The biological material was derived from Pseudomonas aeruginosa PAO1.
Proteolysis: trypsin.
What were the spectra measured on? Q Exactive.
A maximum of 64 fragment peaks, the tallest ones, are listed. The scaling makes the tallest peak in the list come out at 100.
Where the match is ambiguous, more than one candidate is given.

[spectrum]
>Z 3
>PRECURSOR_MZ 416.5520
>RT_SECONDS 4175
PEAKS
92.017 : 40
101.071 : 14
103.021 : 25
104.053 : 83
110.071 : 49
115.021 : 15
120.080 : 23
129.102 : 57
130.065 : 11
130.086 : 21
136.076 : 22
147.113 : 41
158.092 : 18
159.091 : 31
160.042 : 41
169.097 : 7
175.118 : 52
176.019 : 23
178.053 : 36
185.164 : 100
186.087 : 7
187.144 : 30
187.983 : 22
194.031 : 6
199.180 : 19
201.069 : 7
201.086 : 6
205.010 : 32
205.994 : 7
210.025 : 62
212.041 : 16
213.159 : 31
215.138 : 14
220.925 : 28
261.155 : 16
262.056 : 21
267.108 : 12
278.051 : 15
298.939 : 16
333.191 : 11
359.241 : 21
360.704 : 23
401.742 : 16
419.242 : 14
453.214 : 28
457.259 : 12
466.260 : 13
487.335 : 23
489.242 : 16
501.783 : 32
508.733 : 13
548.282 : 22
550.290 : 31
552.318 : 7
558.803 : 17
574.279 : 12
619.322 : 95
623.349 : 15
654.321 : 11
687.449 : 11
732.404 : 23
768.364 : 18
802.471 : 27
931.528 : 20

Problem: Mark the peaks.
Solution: 175.118 = y1 +R | 359.241 = y3 +LA | 487.335 = y4 +K | 687.449 = y6 +SL | 802.471 = y7 +D | 401.742 = y7++ | 931.528 = y8 +E | 466.260 = y8++ | 501.783 = y9++ +A | 558.803 = y10++ +N | 158.092 = y1-NH3 | 457.259 = y8-H2O++ | 550.290 = y10-NH3++ | 104.053 = immonium M

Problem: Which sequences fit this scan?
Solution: MNAEDSLKLAR
Reliability: 99%

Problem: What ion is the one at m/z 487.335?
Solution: m/z 487.335 is identified as y4, representing the last 4 residues (KLAR), charge 1+.

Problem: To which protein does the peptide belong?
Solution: Probable non-ribosomal peptide synthetase (PA2402, Q9I179), residues 1 to 11.